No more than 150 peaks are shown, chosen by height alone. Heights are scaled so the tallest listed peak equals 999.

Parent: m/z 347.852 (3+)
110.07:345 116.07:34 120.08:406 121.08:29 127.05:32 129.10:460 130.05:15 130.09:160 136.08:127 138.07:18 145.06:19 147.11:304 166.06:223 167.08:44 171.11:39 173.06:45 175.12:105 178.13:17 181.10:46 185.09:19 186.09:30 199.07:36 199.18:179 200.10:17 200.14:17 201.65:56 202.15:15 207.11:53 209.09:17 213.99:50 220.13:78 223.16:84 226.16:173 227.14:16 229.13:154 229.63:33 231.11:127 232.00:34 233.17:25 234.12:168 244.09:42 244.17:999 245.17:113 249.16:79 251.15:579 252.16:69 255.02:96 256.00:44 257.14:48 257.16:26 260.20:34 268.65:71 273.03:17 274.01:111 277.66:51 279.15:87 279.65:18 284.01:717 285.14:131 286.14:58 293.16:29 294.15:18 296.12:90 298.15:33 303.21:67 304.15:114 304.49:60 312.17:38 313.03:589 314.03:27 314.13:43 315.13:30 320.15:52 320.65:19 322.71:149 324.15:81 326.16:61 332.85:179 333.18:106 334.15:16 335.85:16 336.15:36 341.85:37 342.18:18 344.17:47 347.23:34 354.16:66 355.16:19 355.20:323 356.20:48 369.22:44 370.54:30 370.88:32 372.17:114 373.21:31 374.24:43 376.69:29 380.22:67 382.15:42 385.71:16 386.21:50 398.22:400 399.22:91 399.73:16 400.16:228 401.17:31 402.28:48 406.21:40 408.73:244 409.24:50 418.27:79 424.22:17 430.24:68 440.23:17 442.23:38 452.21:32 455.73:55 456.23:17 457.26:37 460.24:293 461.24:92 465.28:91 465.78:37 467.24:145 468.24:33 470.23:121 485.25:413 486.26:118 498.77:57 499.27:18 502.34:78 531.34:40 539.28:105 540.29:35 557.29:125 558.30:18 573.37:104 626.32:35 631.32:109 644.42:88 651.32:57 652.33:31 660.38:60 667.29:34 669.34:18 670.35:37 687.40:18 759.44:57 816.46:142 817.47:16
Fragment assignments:
244.17: y(2)+
251.15: b(2)+
129.10: y(1)-H2O+
485.25: b(4)+
120.08: imm. F
398.22: b(3)+
110.07: imm. H
355.20: y(3)-H2O+
147.11: y(1)+
460.24: y(4)+
226.16: y(2)-H2O+
234.12: b(4)-H2O++
130.09: y(1)-NH3+
467.24: b(4)-H2O+
285.14: int(HF)
557.29: y(5)+
486.26: b(4)+ iso1
372.17: int(HFS)
245.17: y(2)+ iso1
539.28: y(5)-H2O+
461.24: y(4)+ iso1
399.22: b(3)+ iso1
296.12: int(PSE-H2O)
279.15: y(5)++
223.16: a(2)+
252.16: b(2)+ iso1
354.16: int(HFS-H2O)
326.16: b(6)-H2O++
286.14: int(HF) iso1
651.32: b(6)-H2O+
455.73: y(8)-H2O++
257.14: int(HF-CO)
356.20: y(3)-H2O+ iso1
167.08: int(SP-H2O)
314.13: int(PSE)
442.23: y(4)-H2O+
341.85: prec-H2O+++
457.26: a(4)+
540.29: y(5)-H2O+ iso1
626.32: y(6)-H2O+
468.24: b(4)-H2O+ iso1
401.17: int(SPSE)
652.33: b(6)-H2O+ iso1
373.21: y(3)+
121.08: imm. F iso1
355.16: int(HFS-H2O) iso1
185.09: int(SP)
558.30: y(5)+ iso1
342.18: prec-H2O+++ iso1
669.34: b(6)+
279.65: y(5)++ iso1
456.23: y(8)-H2O++ iso1
227.14: y(2)-NH3+
Best candidate: IHFSPSEPK (almost certain)
Mods: none; Formula: C48H72N12O14; Share of listed intensity explained: 51%; Stretches of unproven order: I1-H2

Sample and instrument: The sample derives from Homo sapiens. The digesting enzyme was trypsin. The data were collected using HCD fragmentation.